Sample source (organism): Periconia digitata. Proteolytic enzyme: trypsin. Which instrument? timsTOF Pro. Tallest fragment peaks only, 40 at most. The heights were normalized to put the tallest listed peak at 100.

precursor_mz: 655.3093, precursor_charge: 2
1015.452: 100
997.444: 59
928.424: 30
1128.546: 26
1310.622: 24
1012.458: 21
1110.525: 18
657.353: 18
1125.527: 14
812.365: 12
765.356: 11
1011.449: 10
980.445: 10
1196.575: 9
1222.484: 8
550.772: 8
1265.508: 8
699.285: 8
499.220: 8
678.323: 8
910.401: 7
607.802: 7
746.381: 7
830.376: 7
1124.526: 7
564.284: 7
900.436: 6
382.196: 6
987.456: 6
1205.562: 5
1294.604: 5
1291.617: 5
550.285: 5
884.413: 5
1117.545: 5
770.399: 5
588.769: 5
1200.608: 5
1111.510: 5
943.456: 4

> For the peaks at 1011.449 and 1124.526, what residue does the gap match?
The interval measures 113.077 and matches leucine or isoleucine (L/I), residue mass 113.084.

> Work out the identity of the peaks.
mz,ion
382.196,y3 +SIY
1011.449,y10
1124.526,y11 +I
564.284,b6
678.323,b8 +GG
765.356,b9 +S
928.424,b10 +Y
1015.452,b11 +S
1128.546,b12 +I
910.401,b10-H2O
997.444,b11-H2O
499.220,b11-H2O^2+
1110.525,b12-H2O
1111.510,b12-NH3
987.456,a11

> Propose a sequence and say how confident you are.
1. NAIGAHGGSYSIY: 0.99

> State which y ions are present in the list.
y3, y10 and y11.

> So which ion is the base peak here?
m/z: 1015.452 | Ion: b11 | Description: the first 11 residues (NAIGAHGGSYS), charge 1+

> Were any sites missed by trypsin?
No, none.